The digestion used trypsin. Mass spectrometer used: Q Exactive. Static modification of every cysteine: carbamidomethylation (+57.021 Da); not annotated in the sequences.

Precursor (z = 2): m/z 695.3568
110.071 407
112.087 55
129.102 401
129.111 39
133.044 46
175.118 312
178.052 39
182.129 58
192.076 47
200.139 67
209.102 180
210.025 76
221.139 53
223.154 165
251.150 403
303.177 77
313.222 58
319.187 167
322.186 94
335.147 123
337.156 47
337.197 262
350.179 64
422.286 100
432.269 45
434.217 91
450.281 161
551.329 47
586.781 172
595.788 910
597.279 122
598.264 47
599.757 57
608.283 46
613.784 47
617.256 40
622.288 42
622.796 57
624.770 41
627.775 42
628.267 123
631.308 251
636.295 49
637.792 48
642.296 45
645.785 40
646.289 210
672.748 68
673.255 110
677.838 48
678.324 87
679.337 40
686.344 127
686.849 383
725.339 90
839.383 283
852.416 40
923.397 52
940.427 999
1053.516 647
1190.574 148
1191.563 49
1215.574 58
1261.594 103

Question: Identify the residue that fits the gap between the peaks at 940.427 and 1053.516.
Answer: Measured gap 113.089 versus residue mass 113.084: a match to leucine or isoleucine (L/I).

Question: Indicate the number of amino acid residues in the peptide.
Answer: 11 amino acid residues.

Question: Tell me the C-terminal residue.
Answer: Arginine, written R.

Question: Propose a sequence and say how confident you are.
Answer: KAHLTNQYMQR [firm]

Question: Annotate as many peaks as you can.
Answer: 175.12 = y1, 303.18 = y2, 434.22 = y3, 597.28 = y4, 725.34 = y5, 839.38 = y6, 940.43 = y7, 1053.52 = y8, 1190.57 = y9, 595.79 = y9(2+), 631.31 = y10(2+), 200.14 = b2, 337.20 = b3, 450.28 = b4, 551.33 = b5, 923.40 = y7-NH3, 586.78 = y9-H2O(2+), 622.80 = y10-NH3(2+), 182.13 = b2-H2O, 319.19 = b3-H2O, 432.27 = b4-H2O, 422.29 = a4, 686.34 = p-H2O(2+), 209.10 = internal AH, 223.15 = internal HL-CO, 251.15 = internal HL, 322.19 = internal AHL, 110.07 = H immonium, 112.09 = R-NH3 immonium

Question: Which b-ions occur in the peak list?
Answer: b2, b3, b4 and b5.

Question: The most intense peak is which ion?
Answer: m/z 940.427 is y7: the last 7 residues (TNQYMQR), charge 1+.

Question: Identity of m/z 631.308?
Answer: At m/z 631.308: y10(2+), corresponding to the last 10 residues (AHLTNQYMQR), charge 2+.

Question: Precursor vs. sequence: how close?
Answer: Computed m/z 695.3564, giving +0.5 ppm error.